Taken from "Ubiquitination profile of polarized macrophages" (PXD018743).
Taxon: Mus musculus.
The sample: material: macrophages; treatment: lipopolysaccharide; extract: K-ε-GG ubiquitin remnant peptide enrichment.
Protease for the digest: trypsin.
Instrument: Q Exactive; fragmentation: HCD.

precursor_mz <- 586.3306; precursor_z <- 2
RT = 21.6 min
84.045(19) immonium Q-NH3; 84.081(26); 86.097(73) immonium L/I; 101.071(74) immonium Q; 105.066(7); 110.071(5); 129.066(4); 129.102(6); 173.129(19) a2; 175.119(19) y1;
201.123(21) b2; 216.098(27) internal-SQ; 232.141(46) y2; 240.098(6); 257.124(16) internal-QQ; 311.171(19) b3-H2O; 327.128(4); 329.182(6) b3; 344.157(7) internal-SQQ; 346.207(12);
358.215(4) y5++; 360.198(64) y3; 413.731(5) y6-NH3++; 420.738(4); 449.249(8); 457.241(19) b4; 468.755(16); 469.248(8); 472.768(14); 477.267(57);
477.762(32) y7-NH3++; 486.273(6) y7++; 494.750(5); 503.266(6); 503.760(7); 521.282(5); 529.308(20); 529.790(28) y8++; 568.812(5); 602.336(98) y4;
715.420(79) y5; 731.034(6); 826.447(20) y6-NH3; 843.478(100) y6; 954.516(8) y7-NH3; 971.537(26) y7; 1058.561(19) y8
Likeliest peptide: LSQQLK[+114.0429]QGR
P(correct): 99%
Theoretical neutral mass: 1170.6469 Da
Share of listed intensity explained: 79%
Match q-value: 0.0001
Protein: CASP8 and FADD-like apoptosis regulator (Cflar, O35732)
Species: Mus musculus
Stretches of unproven order: none